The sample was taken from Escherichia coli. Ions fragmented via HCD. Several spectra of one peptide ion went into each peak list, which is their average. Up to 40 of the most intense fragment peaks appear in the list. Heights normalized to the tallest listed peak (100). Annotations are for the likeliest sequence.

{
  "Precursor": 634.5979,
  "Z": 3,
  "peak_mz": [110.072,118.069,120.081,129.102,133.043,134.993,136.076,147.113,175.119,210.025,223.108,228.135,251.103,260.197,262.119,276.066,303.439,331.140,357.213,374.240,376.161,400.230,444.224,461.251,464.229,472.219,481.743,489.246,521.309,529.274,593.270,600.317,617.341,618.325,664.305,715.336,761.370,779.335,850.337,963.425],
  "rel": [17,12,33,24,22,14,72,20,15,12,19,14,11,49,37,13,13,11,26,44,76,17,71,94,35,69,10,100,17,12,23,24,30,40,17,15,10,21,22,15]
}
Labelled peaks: 175.119 (y1) | 464.229 (y4) | 593.270 (y5) | 664.305 (y6) | 779.335 (y7) | 251.103 (b2) | 850.337 (b7) | 963.425 (b8) | 376.161 (y3-NH3) | 400.230 (y4-CH4SO) | 529.274 (y5-CH4SO) | 600.317 (y6-CH4SO) | 715.336 (y7-CH4SO) | 223.108 (a2) | 110.072 (imm H) | 120.081 (imm F) | 133.043 (imm C(cam)) | 136.076 (imm Y)
ID: YSFEHADIC(cam)DAEAM(ox)AR
P(correct): 0.99
Molecular formula: C79H116N22O29S2 | Calculated mass: 1900.7720 Da | Stretches of unproven order: Y1-S2, F3-D7, A13-A15